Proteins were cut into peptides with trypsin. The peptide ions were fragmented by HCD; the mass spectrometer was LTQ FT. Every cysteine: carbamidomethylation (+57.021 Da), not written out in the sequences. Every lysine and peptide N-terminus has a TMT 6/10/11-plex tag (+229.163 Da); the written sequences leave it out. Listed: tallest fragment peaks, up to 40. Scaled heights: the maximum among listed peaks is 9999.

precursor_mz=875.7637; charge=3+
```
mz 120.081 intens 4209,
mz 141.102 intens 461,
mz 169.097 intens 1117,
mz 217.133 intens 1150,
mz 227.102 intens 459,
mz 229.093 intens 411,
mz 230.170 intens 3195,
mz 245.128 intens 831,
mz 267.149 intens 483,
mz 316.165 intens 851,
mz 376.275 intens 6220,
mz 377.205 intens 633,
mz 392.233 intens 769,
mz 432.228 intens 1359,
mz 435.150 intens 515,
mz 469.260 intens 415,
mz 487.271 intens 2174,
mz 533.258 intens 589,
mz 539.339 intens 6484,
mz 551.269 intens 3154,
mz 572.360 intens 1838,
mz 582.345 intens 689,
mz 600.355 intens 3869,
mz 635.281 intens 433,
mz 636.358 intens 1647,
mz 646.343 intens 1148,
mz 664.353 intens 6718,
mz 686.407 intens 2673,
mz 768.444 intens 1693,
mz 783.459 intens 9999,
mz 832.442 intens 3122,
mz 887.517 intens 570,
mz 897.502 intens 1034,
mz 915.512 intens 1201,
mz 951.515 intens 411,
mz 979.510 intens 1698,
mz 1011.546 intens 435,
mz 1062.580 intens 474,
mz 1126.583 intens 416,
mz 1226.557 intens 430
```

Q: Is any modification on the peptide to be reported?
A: Yes, it bears oxidation on M1.

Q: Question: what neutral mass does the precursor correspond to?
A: With 1.00728 as the proton mass, (m/z − 1.00728) × 3 = 2624.269 Da.

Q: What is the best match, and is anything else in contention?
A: M(+15.99)SSIPAFFGDDSNNNPFYK (0.99)

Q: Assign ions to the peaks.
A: immonium F 120.08; int(PA-CO) 141.10; int(PA) 169.10; int(PF-CO) 217.13; int(NN) 229.09; whole tag 230.17; int(PF) 245.13; int(PAF) 316.17; y1 376.28; b1 377.21; y4++ 392.23; int(FGDD) 435.15; b3-CH4SO 487.27; b3-H2O 533.26; y2 539.34; b3 551.27; b4-CH4SO 600.36; int(PAFFGD) 635.28; a4 636.36; b4-H2O 646.34; b4 664.35; y3 686.41; b6-CH4SO 768.44; y4 783.46; b6 832.44; y5 897.50; b7-CH4SO 915.51; a7 951.52; b7 979.51; y6 1011.55; b8-CH4SO 1062.58; b8 1126.58

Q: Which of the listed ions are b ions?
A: b1, b3, b4, b6, b7 and b8.

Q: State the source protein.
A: Hemocyanin type 1 (A0A7R6RYX0), residues 3026 to 3044.

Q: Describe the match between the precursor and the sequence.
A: The theoretical value, m/z 875.7614, yields a relative error of +2.7 ppm.